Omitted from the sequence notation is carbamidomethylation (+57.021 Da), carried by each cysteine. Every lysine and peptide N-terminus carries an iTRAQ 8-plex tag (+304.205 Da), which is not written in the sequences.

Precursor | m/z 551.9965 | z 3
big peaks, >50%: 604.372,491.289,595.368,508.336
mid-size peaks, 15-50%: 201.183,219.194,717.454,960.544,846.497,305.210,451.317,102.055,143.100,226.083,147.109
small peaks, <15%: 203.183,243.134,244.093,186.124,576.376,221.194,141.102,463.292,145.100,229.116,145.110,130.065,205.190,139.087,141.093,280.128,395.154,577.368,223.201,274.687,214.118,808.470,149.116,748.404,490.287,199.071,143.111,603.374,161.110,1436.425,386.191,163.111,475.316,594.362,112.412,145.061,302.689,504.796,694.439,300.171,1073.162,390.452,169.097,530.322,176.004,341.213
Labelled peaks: 102.06 -> imm. E; 145.06 -> SG internal; 186.12 -> NV-CO internal; 214.12 -> NV internal; 226.08 -> EN-H2O internal; 243.13 -> IE internal; 244.09 -> EN internal; 305.21 -> whole tag; 451.32 -> y1; 463.29 -> a1; 491.29 -> b1; 508.34 -> y2; 576.38 -> a2; 595.37 -> y3; 604.37 -> b2; 694.44 -> y4; 717.45 -> b3; 808.47 -> y5; 846.50 -> b4; 960.54 -> b5
Peptide matches:
1. WLIENVSGK (prob. 99%)
Modifications: only the fixed ones; Formula: C62[13C]14H124N18[15N]2O20; Explained intensity: 67%; Bond coverage: 8 of 8; Protein match: RRM domain-containing protein (PCOR1329_LOCUS19925, A0ABN9RKM9); Residues: 60-68; Observed mass: 1652.968 Da

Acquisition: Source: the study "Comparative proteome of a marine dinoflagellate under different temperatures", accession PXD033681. Sample from Prorocentrum donghaiense. Experimental condition: material: cells; medium: K medium in filtered seawater (30 psu); itraq mix: 19, 22, 25 and 28 °C, two biological replicates each. Digest: trypsin. The instrument was Q Exactive, and the fragmentation method was HCD.